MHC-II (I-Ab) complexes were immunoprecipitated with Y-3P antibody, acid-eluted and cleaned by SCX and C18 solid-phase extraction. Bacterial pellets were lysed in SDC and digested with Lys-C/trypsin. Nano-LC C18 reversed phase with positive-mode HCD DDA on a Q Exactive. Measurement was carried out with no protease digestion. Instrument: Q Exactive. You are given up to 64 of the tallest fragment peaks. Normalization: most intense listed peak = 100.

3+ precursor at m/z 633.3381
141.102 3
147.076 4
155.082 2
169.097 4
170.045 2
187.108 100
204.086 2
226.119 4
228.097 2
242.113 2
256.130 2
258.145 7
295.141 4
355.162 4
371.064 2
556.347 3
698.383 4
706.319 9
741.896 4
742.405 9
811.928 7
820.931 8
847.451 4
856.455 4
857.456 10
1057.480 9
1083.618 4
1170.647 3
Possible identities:
#1 IKADKADKAAASGPASASAPA | 90%
PTMs: none
Chemical formula: C80H136N24O29
Calculated monoisotopic mass: 1896.9905 Da
Error: +1.0 ppm
Bonds covered: 8 of 20
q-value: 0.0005
From protein: Integral membrane protein 2C (Itm2c, Q91VK4)
Organism: Mus musculus
Observed mass: 1896.992 Da
Residues the ladder does not order: I1-K5, A6-D7, K8-A11, G13-A15, A17-S18, P20-A21
Fragment annotation: 187.108: y2, 258.145: y3, 556.347: b5, 742.405: b7, 1083.618: b11, 1170.647: b12, 698.383: b15++, 741.896: b16++, 820.931: b18++, 856.455: b19++, 169.097: y2-H2O, 811.928: b18-H2O++, 847.451: b19-H2O++, 155.082: GP internal, 226.119: GPA internal, 242.113: SGP internal, 256.130: PAS internal